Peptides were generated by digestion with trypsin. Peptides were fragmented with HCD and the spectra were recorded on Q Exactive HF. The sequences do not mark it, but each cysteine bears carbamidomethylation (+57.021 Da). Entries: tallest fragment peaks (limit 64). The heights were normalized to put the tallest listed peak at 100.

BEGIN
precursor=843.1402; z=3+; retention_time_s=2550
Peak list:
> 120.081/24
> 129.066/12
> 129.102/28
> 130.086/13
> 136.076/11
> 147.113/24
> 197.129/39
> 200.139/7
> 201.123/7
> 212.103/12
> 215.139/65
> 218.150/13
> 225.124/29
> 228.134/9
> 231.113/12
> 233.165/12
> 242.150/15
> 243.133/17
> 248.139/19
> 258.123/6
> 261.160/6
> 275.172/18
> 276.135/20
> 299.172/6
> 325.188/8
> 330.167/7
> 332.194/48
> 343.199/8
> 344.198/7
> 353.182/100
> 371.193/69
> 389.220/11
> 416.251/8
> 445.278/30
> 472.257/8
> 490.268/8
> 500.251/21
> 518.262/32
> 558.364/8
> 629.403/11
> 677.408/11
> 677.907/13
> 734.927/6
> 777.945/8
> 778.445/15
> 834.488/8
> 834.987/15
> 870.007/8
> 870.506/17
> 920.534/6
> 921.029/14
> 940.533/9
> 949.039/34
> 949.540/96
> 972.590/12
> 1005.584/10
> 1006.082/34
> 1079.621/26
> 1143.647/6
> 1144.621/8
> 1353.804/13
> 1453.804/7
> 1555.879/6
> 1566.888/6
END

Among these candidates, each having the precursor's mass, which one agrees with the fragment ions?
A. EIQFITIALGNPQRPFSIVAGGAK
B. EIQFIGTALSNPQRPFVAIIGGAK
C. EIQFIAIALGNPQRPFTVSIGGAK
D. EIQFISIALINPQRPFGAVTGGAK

B = EIQFIGTALSNPQRPFVAIIGGAK.

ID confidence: 99%
Assignments: {"y1+": 147.11, "y2+": 218.15, "y3+": 275.17, "y4+": 332.19, "y5+": 445.28, "y6+": 558.36, "y7+": 629.40, "y10+": 972.59, "y13+": 1353.80, "y13++": 677.41, "y15++": 777.95, "y16++": 834.49, "y17++": 870.01, "y18++": 920.53, "y19++": 949.04, "y20++": 1005.58, "b2+": 243.13, "b3+": 371.19, "b4+": 518.26, "y1-H2O+": 129.10, "y1-NH3+": 130.09, "y2-H2O+": 200.14, "y2-NH3+": 201.12, "y19-NH3++": 940.53, "b2-H2O+": 225.12, "b3-H2O+": 353.18, "b4-H2O+": 500.25, "a2+": 215.14, "a3+": 343.20, "a4+": 490.27, "internal GA": 129.07, "internal NP": 212.10, "internal IGG": 228.13, "internal FI-CO": 233.17, "internal IQ": 242.15, "internal QF-CO": 248.14, "internal FI": 261.16, "internal QF": 276.14, "internal IGGA": 299.17, "internal PFV": 344.20, "internal IQF": 389.22, "imm F": 120.08, "y13++ isotope": 677.91, "y16++ isotope": 834.99}